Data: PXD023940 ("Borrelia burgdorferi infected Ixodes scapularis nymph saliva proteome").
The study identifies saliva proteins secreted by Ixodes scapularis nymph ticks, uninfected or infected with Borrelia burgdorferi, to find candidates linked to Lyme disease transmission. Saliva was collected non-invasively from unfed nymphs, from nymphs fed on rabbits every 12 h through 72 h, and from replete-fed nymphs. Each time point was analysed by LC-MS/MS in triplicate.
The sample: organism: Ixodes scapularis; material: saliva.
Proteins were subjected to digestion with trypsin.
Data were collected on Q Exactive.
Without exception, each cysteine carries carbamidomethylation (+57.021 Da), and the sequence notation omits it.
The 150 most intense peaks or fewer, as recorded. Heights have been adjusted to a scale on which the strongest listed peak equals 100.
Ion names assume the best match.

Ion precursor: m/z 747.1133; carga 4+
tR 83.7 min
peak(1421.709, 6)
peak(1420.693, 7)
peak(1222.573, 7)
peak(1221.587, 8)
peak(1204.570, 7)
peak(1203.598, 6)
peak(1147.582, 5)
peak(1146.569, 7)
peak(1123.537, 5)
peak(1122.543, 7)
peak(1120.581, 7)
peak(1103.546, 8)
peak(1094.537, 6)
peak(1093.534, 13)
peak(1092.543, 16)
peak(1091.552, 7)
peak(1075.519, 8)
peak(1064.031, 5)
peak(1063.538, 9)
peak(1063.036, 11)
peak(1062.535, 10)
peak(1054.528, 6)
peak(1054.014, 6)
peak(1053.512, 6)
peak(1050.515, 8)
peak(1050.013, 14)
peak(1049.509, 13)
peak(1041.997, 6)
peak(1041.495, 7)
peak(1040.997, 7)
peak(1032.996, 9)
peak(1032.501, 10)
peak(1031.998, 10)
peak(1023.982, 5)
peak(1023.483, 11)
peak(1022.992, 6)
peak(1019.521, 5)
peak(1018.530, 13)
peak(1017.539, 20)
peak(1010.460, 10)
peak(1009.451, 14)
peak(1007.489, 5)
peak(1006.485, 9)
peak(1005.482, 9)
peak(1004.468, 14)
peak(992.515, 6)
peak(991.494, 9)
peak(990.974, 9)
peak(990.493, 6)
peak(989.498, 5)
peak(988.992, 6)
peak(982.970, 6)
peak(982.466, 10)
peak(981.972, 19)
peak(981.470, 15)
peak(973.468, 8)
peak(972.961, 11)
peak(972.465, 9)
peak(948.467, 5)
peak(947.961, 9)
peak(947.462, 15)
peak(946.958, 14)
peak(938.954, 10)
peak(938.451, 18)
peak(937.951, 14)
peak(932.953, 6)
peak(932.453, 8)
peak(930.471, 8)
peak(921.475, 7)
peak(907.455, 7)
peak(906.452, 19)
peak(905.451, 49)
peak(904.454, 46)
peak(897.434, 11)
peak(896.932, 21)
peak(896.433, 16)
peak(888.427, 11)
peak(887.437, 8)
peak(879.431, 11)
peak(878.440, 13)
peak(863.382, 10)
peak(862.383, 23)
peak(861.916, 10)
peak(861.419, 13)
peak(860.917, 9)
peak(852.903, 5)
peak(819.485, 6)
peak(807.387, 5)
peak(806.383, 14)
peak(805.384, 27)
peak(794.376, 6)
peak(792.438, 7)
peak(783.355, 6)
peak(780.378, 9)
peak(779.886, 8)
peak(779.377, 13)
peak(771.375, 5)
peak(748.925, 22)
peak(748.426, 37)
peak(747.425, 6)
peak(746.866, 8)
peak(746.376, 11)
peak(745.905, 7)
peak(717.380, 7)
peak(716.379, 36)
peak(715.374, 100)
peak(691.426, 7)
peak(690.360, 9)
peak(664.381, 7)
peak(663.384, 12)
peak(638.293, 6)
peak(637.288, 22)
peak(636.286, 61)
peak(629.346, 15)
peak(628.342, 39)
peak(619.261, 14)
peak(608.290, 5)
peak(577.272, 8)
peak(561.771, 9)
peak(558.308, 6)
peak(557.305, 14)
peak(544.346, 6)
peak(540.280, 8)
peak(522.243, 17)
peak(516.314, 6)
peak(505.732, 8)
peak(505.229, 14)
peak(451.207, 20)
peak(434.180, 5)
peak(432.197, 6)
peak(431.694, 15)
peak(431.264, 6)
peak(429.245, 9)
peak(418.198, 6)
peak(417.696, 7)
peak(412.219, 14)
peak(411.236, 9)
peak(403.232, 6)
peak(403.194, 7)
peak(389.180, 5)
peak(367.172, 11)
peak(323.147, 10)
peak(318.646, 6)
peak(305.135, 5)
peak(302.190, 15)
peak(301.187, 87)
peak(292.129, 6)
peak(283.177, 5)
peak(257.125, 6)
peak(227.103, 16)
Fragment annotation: 301.187 [y3 +PGK] | 429.245 [y4 +Q] | 557.305 [y5 +Q] | 628.342 [y6 +A] | 715.374 [y7 +S] | 905.451 [y8 +W[+3.9949]] | 932.453 [y17^2+] | 988.992 [y18^2+ +L] | 1062.535 [y19^2+ +F] | 888.427 [y24^3+] | 323.147 [b3 +ANH] | 451.207 [b4 +Q] | 522.243 [b5 +A] | 636.286 [b6 +N] | 318.646 [b6^2+] | 367.172 [b7^2+ +P] | 862.383 [b8 +E] | 431.694 [b8^2+] | 1009.451 [b9 +F] | 505.229 [b9^2+] | 1122.543 [b10 +L] | 561.771 [b10^2+] | 1420.693 [b13 +NLA] | 779.377 [b14^2+ +H] | 860.917 [b15^2+ +Y] | 896.433 [b16^2+ +A] | 946.958 [b17^2+ +T] | 1040.997 [b19^2+ +ST] | 283.177 [y3-H2O] | 411.236 [y4-H2O] | 412.219 [y4-NH3] | 540.280 [y5-NH3] | 887.437 [y8-H2O] | 1075.519 [y10-H2O] | 305.135 [b3-H2O] | 434.180 [b4-NH3] | 619.261 [b6-NH3] | 937.951 [b17-H2O^2+] | 938.451 [b17-NH3^2+] | 981.470 [b18-H2O^2+] | 1031.998 [b19-H2O^2+] | 608.290 [a6] | 1094.537 [a10] | 227.103 [int(PE)] | 257.125 [int(QQ)] | 292.129 [int(TW[+3.9949])] | 302.190 [y3 13C] | 432.197 [b8^2+ 13C] | 505.732 [b9^2+ 13C] | 558.308 [y5 13C] | 629.346 [y6 13C] | 637.288 [b6 13C] | 638.293 [b6 13C2] | 716.379 [y7 13C] | 717.380 [y7 13C2] | 779.886 [b14^2+ 13C] | 861.419 [b15^2+ 13C] | 861.916 [b15^2+ 13C2] | 863.382 [b8 13C] | 896.932 [b16^2+ 13C] | 897.434 [b16^2+ 13C2] | 906.452 [y8 13C] | 907.455 [y8 13C2] | 932.953 [y17^2+ 13C] | 938.954 [b17-NH3^2+ 13C] | 947.462 [b17^2+ 13C] | 947.961 [b17^2+ 13C2] | 948.467 [b17^2+ 13C3] | 981.972 [b18-H2O^2+ 13C] | 982.466 [b18-H2O^2+ 13C2] | 982.970 [b18-H2O^2+ 13C3] | 989.498 [y18^2+ 13C] | 1010.460 [b9 13C] | 1032.501 [b19-H2O^2+ 13C] | 1032.996 [b19-H2O^2+ 13C2] | 1041.495 [b19^2+ 13C] | 1041.997 [b19^2+ 13C2] | 1063.036 [y19^2+ 13C] | 1063.538 [y19^2+ 13C2] | 1064.031 [y19^2+ 13C3] | 1123.537 [b10 13C]
Likeliest peptide: ANHQANPEFLNLAHYATSTW[+3.9949]SAQQPGK
Confidence in the match: very likely
Theoretical neutral mass: 2984.4165 Da | Observed mass: 2984.424 Da